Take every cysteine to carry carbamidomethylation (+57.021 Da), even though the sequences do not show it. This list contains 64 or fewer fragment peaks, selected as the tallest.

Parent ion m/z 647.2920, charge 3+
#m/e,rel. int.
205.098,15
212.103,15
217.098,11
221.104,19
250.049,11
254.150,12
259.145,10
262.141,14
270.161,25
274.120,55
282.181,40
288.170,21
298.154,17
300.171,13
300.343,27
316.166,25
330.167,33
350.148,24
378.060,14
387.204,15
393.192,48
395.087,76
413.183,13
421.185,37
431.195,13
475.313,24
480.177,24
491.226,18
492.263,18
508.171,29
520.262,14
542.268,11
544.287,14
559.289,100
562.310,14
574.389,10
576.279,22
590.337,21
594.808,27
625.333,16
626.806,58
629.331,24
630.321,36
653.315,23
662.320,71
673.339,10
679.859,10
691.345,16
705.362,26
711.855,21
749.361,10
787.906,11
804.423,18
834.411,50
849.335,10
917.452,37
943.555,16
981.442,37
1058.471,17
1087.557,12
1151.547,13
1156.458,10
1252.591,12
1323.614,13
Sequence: unassigned

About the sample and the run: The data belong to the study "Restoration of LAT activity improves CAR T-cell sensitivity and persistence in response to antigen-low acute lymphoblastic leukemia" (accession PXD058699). Organism of origin: Homo sapiens. Sample conditions: strain: Jurkat (CD22BBz CAR clone) co-incubated with NALM6; material: cells; time: 15 min co-incubation; extract: phosphopeptides (TiO2 and Fe-NTA enrichment); fraction: high pH fraction 11. The digest was prepared with trypsin. Note that the data were acquired on Q Exactive HF-X with HCD fragmentation.